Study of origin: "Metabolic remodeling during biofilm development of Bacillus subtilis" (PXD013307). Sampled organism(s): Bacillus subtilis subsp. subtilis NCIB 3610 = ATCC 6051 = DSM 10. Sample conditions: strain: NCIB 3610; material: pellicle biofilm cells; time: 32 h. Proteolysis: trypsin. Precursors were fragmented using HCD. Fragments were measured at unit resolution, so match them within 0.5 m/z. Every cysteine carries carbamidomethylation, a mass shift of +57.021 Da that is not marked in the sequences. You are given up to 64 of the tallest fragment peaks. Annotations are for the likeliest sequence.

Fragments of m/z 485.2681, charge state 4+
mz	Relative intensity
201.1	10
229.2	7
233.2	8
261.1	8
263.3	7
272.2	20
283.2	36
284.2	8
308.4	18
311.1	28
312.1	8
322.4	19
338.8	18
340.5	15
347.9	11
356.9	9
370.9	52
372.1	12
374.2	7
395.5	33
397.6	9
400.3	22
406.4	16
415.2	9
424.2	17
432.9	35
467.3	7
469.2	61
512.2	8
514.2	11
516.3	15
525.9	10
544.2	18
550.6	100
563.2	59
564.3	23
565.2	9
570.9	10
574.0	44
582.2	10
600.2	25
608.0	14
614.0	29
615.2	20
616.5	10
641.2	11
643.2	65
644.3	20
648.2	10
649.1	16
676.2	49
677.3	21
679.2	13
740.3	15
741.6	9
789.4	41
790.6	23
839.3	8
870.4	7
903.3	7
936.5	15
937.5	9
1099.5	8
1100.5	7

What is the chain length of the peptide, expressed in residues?
15 residues.

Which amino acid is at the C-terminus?
R, that is, arginine.

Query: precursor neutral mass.
Take the m/z, subtract 1.00728, multiply what remains by 4, and you get 1937.043 Da.

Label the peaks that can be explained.
272.2 = y(2) +PR | 400.3 = y(3) +K | 563.2 = y(4) +Y | 676.2 = y(5) +L | 338.8 = y(5)++ | 789.4 = y(6) +L | 395.5 = y(6)++ | 936.5 = y(7) +F | 469.2 = y(7)++ | 1099.5 = y(8) +Y | 550.6 = y(8)++ | 648.2 = y(10)++ +PV | 432.9 = y(10)+++ | 570.9 = y(13)+++ +REE | 229.2 = b(2) +VE | 514.2 = b(4) +RE | 643.2 = b(5) +E | 740.3 = b(6) +P | 370.9 = b(6)++ | 839.3 = b(7) +V | 615.2 = a(5) | 564.3 = y(4) isotope | 644.3 = b(5) isotope | 677.3 = y(5) isotope | 790.6 = y(6) isotope | 937.5 = y(7) isotope

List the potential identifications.
VEREEPVYFLLYKPR, probability 0.99

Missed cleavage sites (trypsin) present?
After R3; 1 in total.

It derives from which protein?
Ribosomal large subunit pseudouridine synthase B (rluB, P35159), residues 55 to 69.

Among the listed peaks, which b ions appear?
b2, b4, b5, b6 and b7.